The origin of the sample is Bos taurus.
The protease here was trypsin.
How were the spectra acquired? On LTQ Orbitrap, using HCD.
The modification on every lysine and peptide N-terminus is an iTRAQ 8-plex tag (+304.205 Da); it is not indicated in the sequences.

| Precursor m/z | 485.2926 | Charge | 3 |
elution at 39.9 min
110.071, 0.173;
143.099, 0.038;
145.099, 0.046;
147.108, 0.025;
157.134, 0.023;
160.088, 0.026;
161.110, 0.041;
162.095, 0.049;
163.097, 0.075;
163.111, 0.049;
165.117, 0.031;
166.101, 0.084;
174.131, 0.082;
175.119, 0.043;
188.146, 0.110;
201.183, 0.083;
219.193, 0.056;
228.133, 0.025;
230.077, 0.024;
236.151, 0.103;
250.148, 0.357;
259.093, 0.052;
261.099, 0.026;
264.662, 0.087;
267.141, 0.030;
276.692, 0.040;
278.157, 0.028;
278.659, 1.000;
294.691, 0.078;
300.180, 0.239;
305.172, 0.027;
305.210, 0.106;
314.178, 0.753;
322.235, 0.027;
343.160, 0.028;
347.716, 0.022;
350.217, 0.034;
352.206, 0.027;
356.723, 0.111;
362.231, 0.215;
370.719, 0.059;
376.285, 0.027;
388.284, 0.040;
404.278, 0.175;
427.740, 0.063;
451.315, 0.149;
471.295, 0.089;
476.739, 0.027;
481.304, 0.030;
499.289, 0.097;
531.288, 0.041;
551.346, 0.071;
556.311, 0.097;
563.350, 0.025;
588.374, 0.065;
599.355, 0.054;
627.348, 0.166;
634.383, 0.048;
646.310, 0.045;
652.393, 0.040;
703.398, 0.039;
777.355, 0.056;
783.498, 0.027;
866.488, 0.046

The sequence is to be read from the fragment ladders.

The 3+ precursor at m/z 485.2926 corresponds to a neutral mass of 1452.856 Da.

The y series goes from the C-terminus, and its starting value is water plus a proton (19.018):
y1 451.315: +432.297 = K(+304.21)
y2 588.374: +137.059 = H
y3 703.398: +115.024 = D
Between the last y ion and the whole peptide (MH+): 750.47 = a gap, not read here

For the b series, read from the N-terminus and start from a proton (1.007):
b1 404.278: +403.271 = V with the terminal +304.21
b2 551.346: +147.068 = F
b3 652.393: +101.047 = T
b5 866.488: +214.095 = a gap that may be D + V (this step gives no order)
Interval from the last b ion to the full peptide (MH+ less H2O): 569.36 = a gap that may be H + K(+304.21) (this step gives no order)

The complement of y 703.398 lies 99.08 from b 652.393: V

Record: peptide VFTVDHK, matched; mass 1452.855 Da, calculated.

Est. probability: 99%
What each peak is: y1 +K 451.315; y2 +H 588.374; y2++ 294.691; y3 +D 703.398; y3++ 352.206; b1 +V 404.278; b2 +F 551.346; b3 +T 652.393; b5 +VD 866.488; b3-H2O 634.383; a1 376.285; H immonium 110.071; whole tag 305.210